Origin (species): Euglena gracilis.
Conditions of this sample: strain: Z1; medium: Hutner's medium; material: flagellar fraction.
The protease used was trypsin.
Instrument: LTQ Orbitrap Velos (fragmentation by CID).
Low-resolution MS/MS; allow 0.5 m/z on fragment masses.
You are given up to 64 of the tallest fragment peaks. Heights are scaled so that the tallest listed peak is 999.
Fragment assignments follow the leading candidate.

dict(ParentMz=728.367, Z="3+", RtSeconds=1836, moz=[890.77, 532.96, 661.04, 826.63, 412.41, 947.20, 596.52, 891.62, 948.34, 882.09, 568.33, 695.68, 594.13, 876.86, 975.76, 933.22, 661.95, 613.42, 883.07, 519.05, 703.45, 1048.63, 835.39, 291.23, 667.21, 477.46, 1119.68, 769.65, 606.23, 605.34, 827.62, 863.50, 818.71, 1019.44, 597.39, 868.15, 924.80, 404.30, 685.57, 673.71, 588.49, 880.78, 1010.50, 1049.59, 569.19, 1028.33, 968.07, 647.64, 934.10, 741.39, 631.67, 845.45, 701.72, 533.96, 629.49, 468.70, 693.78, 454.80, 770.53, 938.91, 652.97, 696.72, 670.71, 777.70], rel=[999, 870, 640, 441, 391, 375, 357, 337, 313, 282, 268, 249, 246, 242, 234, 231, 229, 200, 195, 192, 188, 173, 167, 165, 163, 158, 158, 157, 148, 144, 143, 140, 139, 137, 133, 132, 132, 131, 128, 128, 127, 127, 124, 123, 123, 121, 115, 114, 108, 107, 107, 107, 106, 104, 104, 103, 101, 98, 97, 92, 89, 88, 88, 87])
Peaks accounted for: 291.23 = y3 +GSK; 404.30 = y4 +I; 703.45 = y7 +GNQ; 863.50 = y8 +C(+57.02); 1048.63 = y10 +GQ; 1119.68 = y11 +A; 629.49 = b5; 412.41 = b6(2+) +H(+57.02); 532.96 = b8(2+) +IQ; 568.33 = b9(2+) +A; 661.04 = b11(2+) +GQ; 826.63 = b14(2+) +C(+57.02)GN; 890.77 = b15(2+) +Q; 947.20 = b16(2+) +I; 975.76 = b17(2+) +G; 1019.44 = b18(2+) +S; 845.45 = y8-H2O; 1049.59 = y10 13C
Peptide call: MREIVH(+57.02)IQAGQC(+57.02)GNQIGSK
P(correct): 0.85
Not ruled out: nothing close
Chemical formula: C89H151N31O29S2 | Intensity explained: 44% | Cleavages seen: 11 of 18 | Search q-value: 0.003 | Precursor neutral mass: 2182.079 Da